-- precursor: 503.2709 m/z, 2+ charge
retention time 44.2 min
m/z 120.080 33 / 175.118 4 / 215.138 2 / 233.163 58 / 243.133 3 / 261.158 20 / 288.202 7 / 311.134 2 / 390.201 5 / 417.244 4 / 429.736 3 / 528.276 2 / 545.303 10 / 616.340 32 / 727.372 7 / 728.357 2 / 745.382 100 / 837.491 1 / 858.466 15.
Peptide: FLEAQELR (confidence 99%)
Modified residues: none | Chemical formula: C45H72N12O14 | Calculated monoisotopic mass: 1004.5291 Da | Intensity explained: 99% | Cleavages seen: 7 of 7 | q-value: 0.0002
Ion assignments:
y1	175.118
y2	288.202
y3	417.244
y4	545.303
y5	616.340
y6	745.382
y7	858.466
y7++	429.736
b2	261.158
b3	390.201
y4-NH3	528.276
y6-H2O	727.372
y6-NH3	728.357
a2	233.163
internal LE-CO	215.138
internal LE	243.133
imm. F	120.080

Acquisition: The study's record names Yarrowia lipolytica and Rhodotorula toruloides. The sample: strain: IFO0880; material: cells; method: label-free data-dependent acquisition, Orbitrap Fusion Lumos. The enzyme used for digestion was trypsin. Fragmentation mode: HCD.